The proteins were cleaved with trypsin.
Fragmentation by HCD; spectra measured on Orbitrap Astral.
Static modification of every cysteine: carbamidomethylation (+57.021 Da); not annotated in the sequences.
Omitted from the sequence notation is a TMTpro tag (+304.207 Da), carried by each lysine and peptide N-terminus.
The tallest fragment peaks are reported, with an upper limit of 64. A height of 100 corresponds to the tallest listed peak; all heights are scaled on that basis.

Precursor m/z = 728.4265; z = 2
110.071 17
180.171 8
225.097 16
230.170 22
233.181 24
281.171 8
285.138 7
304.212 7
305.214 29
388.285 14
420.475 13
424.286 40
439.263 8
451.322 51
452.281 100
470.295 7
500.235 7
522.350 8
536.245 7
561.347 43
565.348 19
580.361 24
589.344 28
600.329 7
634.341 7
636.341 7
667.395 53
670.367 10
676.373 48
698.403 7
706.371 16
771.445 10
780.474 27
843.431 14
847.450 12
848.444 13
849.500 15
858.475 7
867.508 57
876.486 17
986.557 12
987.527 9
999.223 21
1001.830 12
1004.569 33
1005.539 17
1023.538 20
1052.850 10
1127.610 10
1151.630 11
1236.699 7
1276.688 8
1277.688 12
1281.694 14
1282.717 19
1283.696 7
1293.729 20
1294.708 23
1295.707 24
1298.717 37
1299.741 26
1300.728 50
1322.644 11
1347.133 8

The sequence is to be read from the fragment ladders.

The neutral mass of the precursor (m/z 728.4265, 2+) is 1454.838 Da.

y series (read from the C-terminus; start 19.018, water plus a proton):
y1 451.322: +432.304 = K(+304.21)
y2 580.361: +129.039 = E
y3 667.395: +87.034 = S
y4 780.474: +113.079 = L/I
y5 867.508: +87.034 = S
y6 1004.569: +137.061 = H
Last y -> MH+ (whole peptide): 451.28 = F with the terminal +304.21

From a start of one proton (1.007), the b ions read from the N-terminal end:
b1 452.281: +451.274 = F with the terminal +304.21
b2 589.344: +137.063 = H
b3 676.373: +87.029 = S
b5 876.486: +200.113 = tentatively L/I + S, or T + V, order unknown
b6 1005.539: +129.053 = E
From the final b ion to the whole peptide (MH+ minus water): 432.30 = K(+304.21)

For the matched peptide, FHSLSEK, the calculated mass is 1454.838 Da. The masses do not tell L from I, so that choice is not read from the ladders.

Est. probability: 99%
Fragment annotation:
* 110.071 = Imm-H
* 225.097 = internal-HS
* 305.214 = cleaved tag
* 424.286 = a1
* 451.322 = y1
* 452.281 = b1
* 561.347 = a2
* 580.361 = y2
* 589.344 = b2
* 667.395 = y3
* 676.373 = b3
* 771.445 = b4-18
* 780.474 = y4
* 849.500 = y5-18
* 858.475 = b5-18
* 867.508 = y5
* 876.486 = b5
* 986.557 = y6-18
* 987.527 = b6-18
* 1004.569 = y6
* 1005.539 = b6